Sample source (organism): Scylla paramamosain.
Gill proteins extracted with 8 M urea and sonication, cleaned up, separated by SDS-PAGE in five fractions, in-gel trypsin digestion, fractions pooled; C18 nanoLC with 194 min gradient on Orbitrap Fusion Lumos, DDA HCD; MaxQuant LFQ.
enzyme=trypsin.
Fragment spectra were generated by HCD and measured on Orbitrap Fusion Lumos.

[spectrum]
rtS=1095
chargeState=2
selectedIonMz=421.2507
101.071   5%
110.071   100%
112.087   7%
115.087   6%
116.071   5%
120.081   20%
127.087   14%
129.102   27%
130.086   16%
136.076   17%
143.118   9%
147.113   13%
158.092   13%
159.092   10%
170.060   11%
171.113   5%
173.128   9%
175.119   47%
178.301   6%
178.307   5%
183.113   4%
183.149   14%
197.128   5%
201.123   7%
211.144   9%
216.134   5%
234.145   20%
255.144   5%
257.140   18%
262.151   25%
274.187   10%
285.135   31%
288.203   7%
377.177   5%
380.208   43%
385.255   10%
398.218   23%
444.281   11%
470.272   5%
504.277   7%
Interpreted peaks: 110.071 -> immonium H; 120.081 -> immonium F; 129.102 -> y1-H2O; 130.086 -> y1-NH3; 147.113 -> y1; 173.128 -> int. IS-CO; 183.113 -> int. IS-H2O; 183.149 -> int. LP-CO; 201.123 -> int. IS; 211.144 -> int. LP; 216.134 -> y2-H2O; 234.145 -> y2; 257.140 -> a2; 285.135 -> b2; 380.208 -> b3-H2O; 398.218 -> b3; 444.281 -> y4
Call: HFLPISK (prob. 90%)
Chemical formula: C41H64N10O9
Calculated monoisotopic mass: 840.4858 Da
Backbone bonds with an ion: 4 of 6
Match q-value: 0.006
Organism: Scylla paramamosain
Precursor neutral mass: 840.487 Da
Order not fixed by the main ion series: H1-F2, P4-I5